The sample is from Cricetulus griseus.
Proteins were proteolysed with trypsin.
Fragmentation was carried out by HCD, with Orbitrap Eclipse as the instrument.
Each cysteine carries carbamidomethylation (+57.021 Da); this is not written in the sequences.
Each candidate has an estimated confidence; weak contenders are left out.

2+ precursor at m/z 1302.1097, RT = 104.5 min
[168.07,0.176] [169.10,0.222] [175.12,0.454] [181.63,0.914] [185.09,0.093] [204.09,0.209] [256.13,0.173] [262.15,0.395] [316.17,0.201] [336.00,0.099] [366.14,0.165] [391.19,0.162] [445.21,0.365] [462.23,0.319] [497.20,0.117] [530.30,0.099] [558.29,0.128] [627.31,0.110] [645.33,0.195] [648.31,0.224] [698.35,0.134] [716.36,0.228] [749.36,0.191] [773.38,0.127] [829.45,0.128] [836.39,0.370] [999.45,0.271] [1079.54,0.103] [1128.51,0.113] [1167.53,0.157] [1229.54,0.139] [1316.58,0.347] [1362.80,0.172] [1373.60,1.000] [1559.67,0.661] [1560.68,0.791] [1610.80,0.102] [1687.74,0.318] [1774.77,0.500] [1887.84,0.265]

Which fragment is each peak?
y12 1373.60; y13 iso1 1560.68; y13 1559.67; y15 1774.77; y1 175.12; y2 262.15; y7 836.39; y4-NH3 445.21; y11 1316.58; y4 462.23; y14 1687.74; y8 999.45; y16 1887.84; b7 716.36; y5 648.31; int PA 169.10; int PAF 316.17; int PAFELS 645.33; y6 749.36; int SPA 256.13; y3 391.19; y10 1229.54; b7-H2O 698.35; int PAFEL 558.29; b8 829.45; int SP 185.09

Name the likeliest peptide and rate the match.
ALSPAFELSQWGSTEYSTWAESR
Confidence: 0.99

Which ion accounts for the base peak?
It is y12 at m/z 1373.60: the last 12 residues (GSTEYSTWAESR), charge 1+.

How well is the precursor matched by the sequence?
Using the theoretical m/z of 1302.1061, one obtains an error of +2.8 ppm.

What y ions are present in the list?
y1, y2, y3, y4, y5, y6, y7, y8, y10, y11, y12, y13, y14, y15 and y16.